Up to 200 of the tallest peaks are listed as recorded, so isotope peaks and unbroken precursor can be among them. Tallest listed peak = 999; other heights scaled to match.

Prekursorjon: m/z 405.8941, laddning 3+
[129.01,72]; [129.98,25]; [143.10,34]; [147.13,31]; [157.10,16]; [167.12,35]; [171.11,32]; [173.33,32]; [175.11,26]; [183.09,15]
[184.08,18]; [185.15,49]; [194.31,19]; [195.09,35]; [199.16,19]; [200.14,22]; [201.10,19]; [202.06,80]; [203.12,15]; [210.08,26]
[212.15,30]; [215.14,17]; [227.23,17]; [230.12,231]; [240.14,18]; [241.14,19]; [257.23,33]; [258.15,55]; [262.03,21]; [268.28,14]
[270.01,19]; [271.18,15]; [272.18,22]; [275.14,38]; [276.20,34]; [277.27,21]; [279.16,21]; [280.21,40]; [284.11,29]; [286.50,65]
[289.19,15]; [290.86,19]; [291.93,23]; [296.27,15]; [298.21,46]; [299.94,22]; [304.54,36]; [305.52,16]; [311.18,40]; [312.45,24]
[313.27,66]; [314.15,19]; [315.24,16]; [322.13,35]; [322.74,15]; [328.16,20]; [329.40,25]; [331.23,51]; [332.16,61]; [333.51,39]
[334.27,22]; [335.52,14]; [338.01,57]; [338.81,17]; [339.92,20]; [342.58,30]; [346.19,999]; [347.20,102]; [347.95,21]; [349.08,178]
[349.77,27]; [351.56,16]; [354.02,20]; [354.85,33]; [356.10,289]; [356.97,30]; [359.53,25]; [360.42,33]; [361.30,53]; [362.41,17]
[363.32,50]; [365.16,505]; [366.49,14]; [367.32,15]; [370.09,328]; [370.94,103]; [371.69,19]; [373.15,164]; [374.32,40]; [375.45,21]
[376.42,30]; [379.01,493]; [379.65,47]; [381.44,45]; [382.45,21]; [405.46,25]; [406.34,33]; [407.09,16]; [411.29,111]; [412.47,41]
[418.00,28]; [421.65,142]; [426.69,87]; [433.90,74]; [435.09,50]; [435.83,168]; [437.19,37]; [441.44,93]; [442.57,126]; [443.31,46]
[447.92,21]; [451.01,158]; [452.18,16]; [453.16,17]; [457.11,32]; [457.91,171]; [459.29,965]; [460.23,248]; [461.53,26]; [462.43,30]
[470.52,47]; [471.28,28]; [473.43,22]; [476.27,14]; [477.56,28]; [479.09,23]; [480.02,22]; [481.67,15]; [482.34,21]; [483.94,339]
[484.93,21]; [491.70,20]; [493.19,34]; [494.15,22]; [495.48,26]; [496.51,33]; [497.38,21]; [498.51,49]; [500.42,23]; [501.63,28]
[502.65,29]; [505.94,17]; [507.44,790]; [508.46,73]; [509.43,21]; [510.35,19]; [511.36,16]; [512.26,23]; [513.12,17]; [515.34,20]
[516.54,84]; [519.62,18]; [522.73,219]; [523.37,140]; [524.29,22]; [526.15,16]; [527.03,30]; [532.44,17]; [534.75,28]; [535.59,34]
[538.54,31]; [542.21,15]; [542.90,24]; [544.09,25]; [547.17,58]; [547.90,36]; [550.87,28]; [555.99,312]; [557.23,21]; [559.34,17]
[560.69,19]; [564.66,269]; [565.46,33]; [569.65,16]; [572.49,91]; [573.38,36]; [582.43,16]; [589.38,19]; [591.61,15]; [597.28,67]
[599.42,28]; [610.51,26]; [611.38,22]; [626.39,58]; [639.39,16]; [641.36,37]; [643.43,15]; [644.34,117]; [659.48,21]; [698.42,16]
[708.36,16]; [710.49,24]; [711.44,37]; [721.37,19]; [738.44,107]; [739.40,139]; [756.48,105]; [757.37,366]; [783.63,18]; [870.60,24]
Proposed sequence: SN[-17.0265]FKPSLLAQK
Match confidence: low, 40%
Also possible: none
Measured neutral mass: 1214.660 Da
Annotated peaks: y3 at 346.19; y4 at 459.29; y9-H2O^2+ at 507.44; y7^2+ or b7^2+ at 379.01; b7 at 757.37; y10-H2O^2+ at 555.99; y10^2+ at 564.66; y4^2+ at 230.12; b8^2+ at 435.83; b7-H2O or y7-NH3 at 739.40; b6 at 644.34; y7-H2O at 738.44; y7 at 756.48; y5 at 572.49; b8-H2O^2+ at 426.69; y9^2+ at 516.54; b3 at 332.16; b2 at 185.15; y2 at 275.14; y5 M+1 at 573.38; y1 at 147.13; y6 at 659.48

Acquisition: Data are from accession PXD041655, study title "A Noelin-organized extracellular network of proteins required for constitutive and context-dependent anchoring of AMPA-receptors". The study's record names Mus musculus and Rattus norvegicus. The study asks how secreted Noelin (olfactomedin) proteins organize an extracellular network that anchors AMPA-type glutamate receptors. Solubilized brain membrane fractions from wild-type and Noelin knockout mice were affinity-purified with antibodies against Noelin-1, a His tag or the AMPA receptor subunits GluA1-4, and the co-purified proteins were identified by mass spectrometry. The sample: method: Orbitrap Elite, nanoLC-MS/MS, CID top-10, positive; genotype: wild type; treatment: affinity purification with anti-GluA1-4 antibody mix. The proteins were cleaved with trypsin. The fragments were produced by CID. Fragments were measured at unit resolution, so match them within 0.5 m/z.